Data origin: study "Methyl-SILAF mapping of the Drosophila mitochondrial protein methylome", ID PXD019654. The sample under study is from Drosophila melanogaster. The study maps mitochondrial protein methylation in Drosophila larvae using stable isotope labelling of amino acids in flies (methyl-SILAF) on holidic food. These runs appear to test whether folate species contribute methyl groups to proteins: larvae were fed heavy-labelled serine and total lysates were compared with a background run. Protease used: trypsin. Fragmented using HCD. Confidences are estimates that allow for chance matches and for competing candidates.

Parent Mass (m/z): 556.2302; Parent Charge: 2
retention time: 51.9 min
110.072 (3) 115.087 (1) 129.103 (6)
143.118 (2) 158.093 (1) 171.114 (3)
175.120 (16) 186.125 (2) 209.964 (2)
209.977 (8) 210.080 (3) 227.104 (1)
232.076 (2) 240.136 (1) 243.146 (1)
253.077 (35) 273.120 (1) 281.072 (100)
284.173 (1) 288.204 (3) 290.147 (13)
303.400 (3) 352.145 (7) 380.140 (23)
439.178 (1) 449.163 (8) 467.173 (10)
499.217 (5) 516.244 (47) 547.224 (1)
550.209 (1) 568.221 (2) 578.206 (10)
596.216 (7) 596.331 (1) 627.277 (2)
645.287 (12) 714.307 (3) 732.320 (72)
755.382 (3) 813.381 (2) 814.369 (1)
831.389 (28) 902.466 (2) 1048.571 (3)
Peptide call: C[Pyro-carbamidomethyl]HVSEPEDR
Certainty: 75%
Ions assigned: 175.120: y1; 290.147: y2; 516.244: y4; 645.287: y5; 732.320: y6; 831.389: y7; 281.072: b2; 380.140: b3; 467.173: b4; 596.216: b5; 158.093: y1-17; 273.120: y2-17; 499.217: y4-17; 627.277: y5-18; 714.307: y6-18; 813.381: y7-18; 814.369: y7-17; 449.163: b4-18; 578.206: b5-18; 253.077: a2; 352.145: a3; 439.178: a4; 568.221: a5; 547.224: p-18^2+; 227.104: int. EP; 110.072: immonium H